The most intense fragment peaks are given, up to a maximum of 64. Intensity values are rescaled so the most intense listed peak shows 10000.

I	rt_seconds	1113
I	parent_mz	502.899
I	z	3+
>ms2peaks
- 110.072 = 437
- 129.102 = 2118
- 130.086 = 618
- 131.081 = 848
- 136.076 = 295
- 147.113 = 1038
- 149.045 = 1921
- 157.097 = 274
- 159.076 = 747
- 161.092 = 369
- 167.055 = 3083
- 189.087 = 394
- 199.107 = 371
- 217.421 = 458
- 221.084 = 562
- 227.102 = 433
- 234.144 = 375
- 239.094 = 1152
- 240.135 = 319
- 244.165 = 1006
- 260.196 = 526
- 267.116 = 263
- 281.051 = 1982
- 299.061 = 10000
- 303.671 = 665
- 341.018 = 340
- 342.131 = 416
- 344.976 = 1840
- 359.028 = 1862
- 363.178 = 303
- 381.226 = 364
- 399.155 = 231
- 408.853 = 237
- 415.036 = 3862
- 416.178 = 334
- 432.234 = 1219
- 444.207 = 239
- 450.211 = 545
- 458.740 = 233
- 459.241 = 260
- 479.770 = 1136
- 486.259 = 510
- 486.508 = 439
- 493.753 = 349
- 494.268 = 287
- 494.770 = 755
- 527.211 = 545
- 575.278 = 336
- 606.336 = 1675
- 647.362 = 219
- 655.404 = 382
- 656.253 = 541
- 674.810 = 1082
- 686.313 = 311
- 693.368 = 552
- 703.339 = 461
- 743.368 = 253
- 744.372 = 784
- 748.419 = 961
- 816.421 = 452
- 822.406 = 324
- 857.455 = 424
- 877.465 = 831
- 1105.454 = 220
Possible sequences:
- ASPEDGQESPQHPK (0.99)
Modified residues: none; Chemical formula: C62H95N19O25; Calculated mass: 1505.6746 Da; Matched intensity: 21%; Bonds covered: 7 of 13; Source protein: Calcineurin-binding protein cabin-1 (Cabin1, G3X8Q1); Protein positions: 1694-1707; Measured neutral mass: 1505.675 Da
Peaks accounted for: [(129.102, "y1-H2O"), (606.336, "y5"), (674.810, "y12++"), (147.113, "y1"), (244.165, "y2"), (131.081, "a2"), (159.076, "b2"), (303.671, "y5++"), (130.086, "y1-NH3"), (693.368, "y6"), (450.211, "y12+++"), (110.072, "immonium H"), (381.226, "y3"), (822.406, "y7")]

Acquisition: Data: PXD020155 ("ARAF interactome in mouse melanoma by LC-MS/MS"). Biological source: Mus musculus. Experimental condition: strain: NRAS-mutated mouse melanoma cells; material: cultured melanoma cells; medium: HAM F-12 with 10% fetal bovine serum; extract: anti-ARAF immunoprecipitation, on-bead tryptic digest. Protease for the digest: trypsin. The instrument in this experiment was Q Exactive HF-X; ions were fragmented by HCD.